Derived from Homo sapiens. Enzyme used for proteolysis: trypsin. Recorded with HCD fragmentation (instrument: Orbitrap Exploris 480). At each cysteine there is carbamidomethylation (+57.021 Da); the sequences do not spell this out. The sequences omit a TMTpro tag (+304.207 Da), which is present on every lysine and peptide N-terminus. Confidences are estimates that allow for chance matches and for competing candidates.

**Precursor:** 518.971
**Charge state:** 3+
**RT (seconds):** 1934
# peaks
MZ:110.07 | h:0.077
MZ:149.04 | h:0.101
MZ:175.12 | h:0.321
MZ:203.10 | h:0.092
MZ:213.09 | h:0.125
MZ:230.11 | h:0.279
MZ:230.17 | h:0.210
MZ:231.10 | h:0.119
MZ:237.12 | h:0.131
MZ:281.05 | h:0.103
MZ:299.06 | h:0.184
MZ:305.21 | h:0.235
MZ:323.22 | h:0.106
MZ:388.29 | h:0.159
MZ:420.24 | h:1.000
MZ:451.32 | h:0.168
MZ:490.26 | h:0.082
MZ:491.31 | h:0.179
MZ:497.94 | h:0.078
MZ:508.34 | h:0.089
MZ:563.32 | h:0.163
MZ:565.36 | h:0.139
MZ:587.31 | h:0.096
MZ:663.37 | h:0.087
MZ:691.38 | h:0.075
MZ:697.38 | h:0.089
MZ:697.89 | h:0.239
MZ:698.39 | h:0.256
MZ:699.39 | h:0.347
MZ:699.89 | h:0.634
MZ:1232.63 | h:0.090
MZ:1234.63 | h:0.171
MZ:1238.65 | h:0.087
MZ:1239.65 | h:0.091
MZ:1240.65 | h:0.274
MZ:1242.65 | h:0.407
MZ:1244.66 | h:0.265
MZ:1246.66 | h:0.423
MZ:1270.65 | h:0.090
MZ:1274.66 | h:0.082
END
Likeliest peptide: CKNNVVGR
Estimated confidence: fairly high, 90%
Alternatives: none in contention
Molecular formula: C53[13C]14H117N17[15N]4O18S
Bond coverage: 2 of 7
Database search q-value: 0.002
From protein: Basement membrane-specific heparan sulfate proteoglycan core protein (HSPG2, P98160)
Taxon: Homo sapiens
Neutral mass: 1553.891 Da
Fragment assignments:
y(1)	175.12
whole tag	305.21
b(4)^2	563.32